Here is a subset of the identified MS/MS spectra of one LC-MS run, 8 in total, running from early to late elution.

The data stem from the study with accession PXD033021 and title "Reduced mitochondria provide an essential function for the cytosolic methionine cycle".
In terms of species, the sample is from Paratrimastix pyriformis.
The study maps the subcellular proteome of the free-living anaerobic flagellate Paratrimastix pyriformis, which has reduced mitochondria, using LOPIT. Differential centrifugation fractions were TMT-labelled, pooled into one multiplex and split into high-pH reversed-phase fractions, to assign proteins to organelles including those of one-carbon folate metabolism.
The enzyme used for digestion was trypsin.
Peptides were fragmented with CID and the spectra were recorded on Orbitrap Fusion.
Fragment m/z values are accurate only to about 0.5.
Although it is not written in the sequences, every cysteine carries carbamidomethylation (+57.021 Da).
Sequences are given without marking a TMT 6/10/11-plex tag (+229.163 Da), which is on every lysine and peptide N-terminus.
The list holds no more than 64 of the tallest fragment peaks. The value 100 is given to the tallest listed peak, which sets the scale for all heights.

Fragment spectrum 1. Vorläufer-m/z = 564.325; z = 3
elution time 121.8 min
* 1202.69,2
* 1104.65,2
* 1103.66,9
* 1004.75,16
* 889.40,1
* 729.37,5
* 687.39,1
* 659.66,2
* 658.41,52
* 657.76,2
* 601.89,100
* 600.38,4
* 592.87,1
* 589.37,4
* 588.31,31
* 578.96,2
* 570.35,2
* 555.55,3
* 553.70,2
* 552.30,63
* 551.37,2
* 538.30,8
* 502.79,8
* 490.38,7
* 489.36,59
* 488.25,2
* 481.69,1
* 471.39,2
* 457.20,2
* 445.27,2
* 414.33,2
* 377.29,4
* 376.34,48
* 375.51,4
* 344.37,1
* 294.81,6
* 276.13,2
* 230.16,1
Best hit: AIWECDVVLK
Probability: 99%
Annotated peaks:
m/z 294.81: y3++
m/z 376.34: y1
m/z 377.29: y1 iso1
m/z 414.33: b2
m/z 445.27: b5++
m/z 489.36: y2
m/z 490.38: y2 iso1
m/z 502.79: b6++
m/z 552.30: b7++
m/z 588.31: y3
m/z 589.37: y3 iso1
m/z 600.38: b3
m/z 601.89: b8++
m/z 658.41: b9++
m/z 729.37: b4
m/z 889.40: b5
m/z 1004.75: b6
m/z 1103.66: b7
m/z 1104.65: b7 iso1
m/z 1202.69: b8

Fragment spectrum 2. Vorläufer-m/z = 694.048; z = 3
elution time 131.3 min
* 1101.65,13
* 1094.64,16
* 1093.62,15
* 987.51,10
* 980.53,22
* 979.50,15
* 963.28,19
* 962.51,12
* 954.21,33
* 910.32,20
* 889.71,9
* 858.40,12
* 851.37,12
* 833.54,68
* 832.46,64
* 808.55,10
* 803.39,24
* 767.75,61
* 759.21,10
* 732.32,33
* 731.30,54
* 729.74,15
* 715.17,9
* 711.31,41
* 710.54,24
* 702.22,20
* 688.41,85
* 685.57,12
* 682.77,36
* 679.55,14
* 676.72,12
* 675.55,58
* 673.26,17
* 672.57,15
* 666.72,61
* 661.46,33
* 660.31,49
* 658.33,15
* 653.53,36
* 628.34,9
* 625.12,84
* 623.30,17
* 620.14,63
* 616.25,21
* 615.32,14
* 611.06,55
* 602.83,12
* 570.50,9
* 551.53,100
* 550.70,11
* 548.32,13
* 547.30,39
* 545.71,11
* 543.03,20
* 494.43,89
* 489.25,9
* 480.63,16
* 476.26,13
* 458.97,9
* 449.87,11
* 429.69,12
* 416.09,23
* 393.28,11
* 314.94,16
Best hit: RIEVMENFTALMLQR
Probability: 99%
Annotated peaks:
m/z 314.94: b3++
m/z 416.09: y3
m/z 429.69: b5++
m/z 494.43: b6++
m/z 547.30: y4 or y9++
m/z 551.53: b7++
m/z 625.12: b8++
m/z 628.34: b3
m/z 660.31: y5
m/z 675.55: b9++
m/z 688.41: precursor-H2O+++
m/z 711.31: b10++
m/z 731.30: y6
m/z 767.75: b11++
m/z 832.46: y7
m/z 858.40: b5
m/z 889.71: b13++
m/z 979.50: y8
m/z 987.51: b6
m/z 1093.62: y9
m/z 1101.65: b7

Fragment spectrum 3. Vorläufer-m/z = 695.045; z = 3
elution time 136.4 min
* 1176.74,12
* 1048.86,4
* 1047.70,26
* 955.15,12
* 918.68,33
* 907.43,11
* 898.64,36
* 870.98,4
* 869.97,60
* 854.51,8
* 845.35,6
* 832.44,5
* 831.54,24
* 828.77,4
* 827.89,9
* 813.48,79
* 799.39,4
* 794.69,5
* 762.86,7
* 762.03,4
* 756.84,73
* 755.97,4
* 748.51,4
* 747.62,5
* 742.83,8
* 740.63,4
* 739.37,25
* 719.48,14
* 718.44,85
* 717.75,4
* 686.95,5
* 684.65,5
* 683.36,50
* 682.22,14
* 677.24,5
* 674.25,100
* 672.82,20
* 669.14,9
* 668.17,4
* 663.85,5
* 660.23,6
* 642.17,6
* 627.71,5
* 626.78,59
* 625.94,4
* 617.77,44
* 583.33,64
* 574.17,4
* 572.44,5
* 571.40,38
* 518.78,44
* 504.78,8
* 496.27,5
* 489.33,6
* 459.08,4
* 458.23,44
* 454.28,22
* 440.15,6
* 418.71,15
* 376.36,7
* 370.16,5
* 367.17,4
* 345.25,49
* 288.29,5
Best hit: HEWGPAEESLFILGLR
Probability: 99%
Annotated peaks:
m/z 288.29: y2
m/z 345.25: y3
m/z 367.17: b1
m/z 370.16: b4++
m/z 418.71: b5++
m/z 454.28: b6++
m/z 458.23: y4
m/z 459.08: y4 iso1
m/z 496.27: b2
m/z 518.78: b7++
m/z 571.40: y5
m/z 572.44: y5 iso1
m/z 583.33: b8++
m/z 617.77: b9-H2O++
m/z 626.78: b9++
m/z 672.82: y12++
m/z 682.22: b3
m/z 683.36: b10++
m/z 718.44: y6
m/z 719.48: y6 iso1
m/z 739.37: b4
m/z 756.84: b11++
m/z 794.69: y14++
m/z 813.48: b12++ or y7-H2O
m/z 831.54: y7
m/z 832.44: y7 iso1
m/z 869.97: b13++
m/z 898.64: b14++
m/z 907.43: b6
m/z 918.68: y8
m/z 955.15: b15++
m/z 1047.70: y9
m/z 1048.86: y9 iso1
m/z 1176.74: y10

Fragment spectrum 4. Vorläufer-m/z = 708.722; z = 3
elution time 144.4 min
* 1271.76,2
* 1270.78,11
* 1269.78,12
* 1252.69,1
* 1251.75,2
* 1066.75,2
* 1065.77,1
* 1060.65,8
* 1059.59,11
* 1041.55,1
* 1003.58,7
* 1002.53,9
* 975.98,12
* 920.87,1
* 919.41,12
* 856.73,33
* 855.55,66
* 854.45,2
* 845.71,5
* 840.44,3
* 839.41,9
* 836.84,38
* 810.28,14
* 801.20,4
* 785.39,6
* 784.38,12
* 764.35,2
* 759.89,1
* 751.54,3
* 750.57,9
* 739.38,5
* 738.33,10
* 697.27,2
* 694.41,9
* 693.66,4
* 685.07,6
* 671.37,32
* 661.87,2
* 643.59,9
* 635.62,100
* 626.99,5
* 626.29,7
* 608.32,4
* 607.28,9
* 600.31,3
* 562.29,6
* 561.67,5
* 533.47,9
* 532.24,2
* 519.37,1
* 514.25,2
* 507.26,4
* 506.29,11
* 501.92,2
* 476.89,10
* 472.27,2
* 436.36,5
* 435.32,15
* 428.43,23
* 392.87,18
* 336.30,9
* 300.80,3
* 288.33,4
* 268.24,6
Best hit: QNQALAPIGYTMTAFLR
Probability: 99%
Annotated peaks:
m/z 288.33: y2
m/z 336.30: b4++
m/z 392.87: b5++
m/z 428.43: b6++
m/z 435.32: y3
m/z 436.36: y3 iso1
m/z 472.27: b2
m/z 476.89: b7++
m/z 501.92: y8++
m/z 506.29: y4
m/z 507.26: y4 iso1
m/z 533.47: b8++
m/z 600.31: b3
m/z 607.28: y5
m/z 608.32: y5 iso1
m/z 626.29: y11-H2O++
m/z 635.62: y11++
m/z 643.59: b10++
m/z 671.37: b4
m/z 685.07: b11-H2O++
m/z 738.33: y6
m/z 739.38: y6 iso1
m/z 750.57: b12-H2O++
m/z 784.38: b5
m/z 785.39: b5 iso1
m/z 810.28: b13++
m/z 836.84: b14-H2O++
m/z 839.41: y7
m/z 840.44: y7 iso1
m/z 845.71: b14++
m/z 855.55: b6
m/z 856.73: b6 iso1
m/z 919.41: b15++
m/z 975.98: b16++
m/z 1002.53: y8
m/z 1003.58: y8 iso1
m/z 1059.59: y9
m/z 1060.65: y9 iso1
m/z 1269.78: y11
m/z 1270.78: y11 iso1

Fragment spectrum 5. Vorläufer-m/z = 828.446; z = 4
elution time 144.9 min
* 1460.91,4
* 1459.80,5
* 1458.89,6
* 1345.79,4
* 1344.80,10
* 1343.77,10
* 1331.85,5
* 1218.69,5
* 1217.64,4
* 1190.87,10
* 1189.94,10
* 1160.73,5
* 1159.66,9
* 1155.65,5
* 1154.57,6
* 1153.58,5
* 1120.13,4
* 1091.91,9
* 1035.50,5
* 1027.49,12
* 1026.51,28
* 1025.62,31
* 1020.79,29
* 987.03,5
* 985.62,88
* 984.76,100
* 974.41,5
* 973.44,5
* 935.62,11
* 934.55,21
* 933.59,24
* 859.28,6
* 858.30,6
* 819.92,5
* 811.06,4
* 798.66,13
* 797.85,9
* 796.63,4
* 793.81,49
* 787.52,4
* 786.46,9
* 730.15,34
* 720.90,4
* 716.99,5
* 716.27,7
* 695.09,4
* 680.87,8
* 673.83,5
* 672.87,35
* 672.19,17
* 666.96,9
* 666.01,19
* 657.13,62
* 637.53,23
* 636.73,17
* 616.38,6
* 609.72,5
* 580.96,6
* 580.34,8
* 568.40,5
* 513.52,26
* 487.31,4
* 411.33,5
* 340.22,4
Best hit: LVTENFPEIAPYIYTPHVGQYCLK
Probability: 90%
Annotated peaks:
m/z 580.34: b8++
m/z 657.13: y14+++
m/z 666.01: y9++
m/z 672.87: b10++
m/z 786.46: b5
m/z 787.52: b5 iso1
m/z 793.81: y18+++ or b12-H2O++
m/z 797.85: y11++
m/z 933.59: b6
m/z 984.76: y14++
m/z 1159.66: b8
m/z 1160.73: b8 iso1
m/z 1189.94: y18++
m/z 1331.85: b21++
m/z 1343.77: b10
m/z 1344.80: b10 iso1

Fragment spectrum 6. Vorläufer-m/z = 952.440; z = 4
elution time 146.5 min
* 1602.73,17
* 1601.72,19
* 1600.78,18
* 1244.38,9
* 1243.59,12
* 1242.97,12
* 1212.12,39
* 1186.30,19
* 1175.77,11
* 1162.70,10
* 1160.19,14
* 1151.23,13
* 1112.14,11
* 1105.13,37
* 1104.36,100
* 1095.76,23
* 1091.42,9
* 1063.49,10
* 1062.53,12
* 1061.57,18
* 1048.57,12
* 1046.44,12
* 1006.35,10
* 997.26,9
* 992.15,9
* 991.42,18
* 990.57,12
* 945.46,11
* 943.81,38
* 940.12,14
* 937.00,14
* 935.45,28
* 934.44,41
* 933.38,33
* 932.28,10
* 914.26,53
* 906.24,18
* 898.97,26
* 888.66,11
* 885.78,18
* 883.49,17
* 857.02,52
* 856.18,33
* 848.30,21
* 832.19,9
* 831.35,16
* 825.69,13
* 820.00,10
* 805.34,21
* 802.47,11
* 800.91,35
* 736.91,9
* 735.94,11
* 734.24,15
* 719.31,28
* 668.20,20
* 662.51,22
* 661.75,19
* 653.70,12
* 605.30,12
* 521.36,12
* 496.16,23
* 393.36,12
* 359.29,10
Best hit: EFVEAQGANM[Oxidation]DYPVAIDPSGYM[Oxidation]NTNYFQAFR
Probability: 99%
Annotated peaks:
m/z 359.29: b1
m/z 393.36: y3
m/z 521.36: y4
m/z 605.30: b3
m/z 668.20: y5
m/z 734.24: b4
m/z 735.94: y11++
m/z 800.91: b12++
m/z 805.34: b5
m/z 831.35: y6
m/z 832.19: y6 iso1
m/z 856.18: y14++
m/z 914.26: y15++
m/z 933.38: b6
m/z 934.44: b15++
m/z 945.46: y7
m/z 990.57: b7
m/z 991.42: b16++
m/z 1006.35: y17++
m/z 1046.44: y8
m/z 1048.57: b17++
m/z 1061.57: b8
m/z 1062.53: b8 iso1
m/z 1104.36: y19++
m/z 1160.19: b20-H2O++ or y9
m/z 1242.97: y21++
m/z 1600.78: b12

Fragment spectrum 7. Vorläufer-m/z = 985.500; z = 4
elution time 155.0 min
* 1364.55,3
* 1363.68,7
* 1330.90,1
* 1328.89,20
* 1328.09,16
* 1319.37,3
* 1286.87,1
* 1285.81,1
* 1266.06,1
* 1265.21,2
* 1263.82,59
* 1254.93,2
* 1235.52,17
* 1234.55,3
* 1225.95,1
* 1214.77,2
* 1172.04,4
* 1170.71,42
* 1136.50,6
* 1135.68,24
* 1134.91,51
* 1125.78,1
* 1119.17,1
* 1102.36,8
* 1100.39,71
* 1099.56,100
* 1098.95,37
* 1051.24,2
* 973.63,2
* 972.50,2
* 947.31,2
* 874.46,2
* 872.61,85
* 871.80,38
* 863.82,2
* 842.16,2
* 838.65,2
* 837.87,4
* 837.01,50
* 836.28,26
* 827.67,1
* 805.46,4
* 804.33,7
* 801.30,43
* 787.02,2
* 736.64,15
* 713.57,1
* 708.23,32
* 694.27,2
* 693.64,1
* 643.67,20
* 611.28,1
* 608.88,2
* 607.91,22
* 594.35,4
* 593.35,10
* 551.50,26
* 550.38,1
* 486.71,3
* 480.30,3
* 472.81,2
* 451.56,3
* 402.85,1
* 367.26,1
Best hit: HLLPNPAELAEGEAAPMPLFVADHAFEFGTQYAR
Probability: 90%
Annotated peaks:
m/z 451.56: b6++
m/z 480.30: b2
m/z 551.50: b8++
m/z 593.35: b3
m/z 594.35: b3 iso1
m/z 607.91: b9++
m/z 643.67: b10++
m/z 708.23: b11++
m/z 736.64: b12++
m/z 801.30: b13++
m/z 804.33: b5
m/z 805.46: b5 iso1
m/z 836.28: b14++
m/z 1098.95: y19++
m/z 1134.91: y20++ or b30+++
m/z 1214.77: b9
m/z 1234.55: y22++
m/z 1328.09: y24++

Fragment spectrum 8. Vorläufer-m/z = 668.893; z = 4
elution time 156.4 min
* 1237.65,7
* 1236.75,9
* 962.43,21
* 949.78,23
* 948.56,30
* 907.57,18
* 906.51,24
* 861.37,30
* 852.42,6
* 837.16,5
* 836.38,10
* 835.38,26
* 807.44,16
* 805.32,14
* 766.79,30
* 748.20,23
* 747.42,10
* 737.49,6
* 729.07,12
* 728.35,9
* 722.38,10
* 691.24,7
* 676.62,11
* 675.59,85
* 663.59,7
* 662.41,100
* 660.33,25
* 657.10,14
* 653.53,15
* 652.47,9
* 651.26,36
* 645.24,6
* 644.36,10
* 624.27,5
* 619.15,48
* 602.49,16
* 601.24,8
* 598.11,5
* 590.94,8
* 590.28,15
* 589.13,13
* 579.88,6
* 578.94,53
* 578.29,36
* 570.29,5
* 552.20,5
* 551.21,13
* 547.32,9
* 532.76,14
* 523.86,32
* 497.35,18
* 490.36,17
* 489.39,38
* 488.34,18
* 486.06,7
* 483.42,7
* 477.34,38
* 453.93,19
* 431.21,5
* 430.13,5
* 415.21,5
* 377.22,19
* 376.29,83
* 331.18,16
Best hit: AMLVYVSADGIPAPQTGGLLLK
Probability: 99%
Annotated peaks:
m/z 376.29: y1
m/z 377.22: y1 iso1
m/z 489.39: y2
m/z 578.29: y9++
m/z 602.49: y3
m/z 644.36: b4
m/z 662.41: y11++
m/z 675.59: b11++
m/z 747.42: y13++
m/z 805.32: y14++
m/z 807.44: b5
m/z 906.51: b6
m/z 1236.75: b10
m/z 1237.65: b10 iso1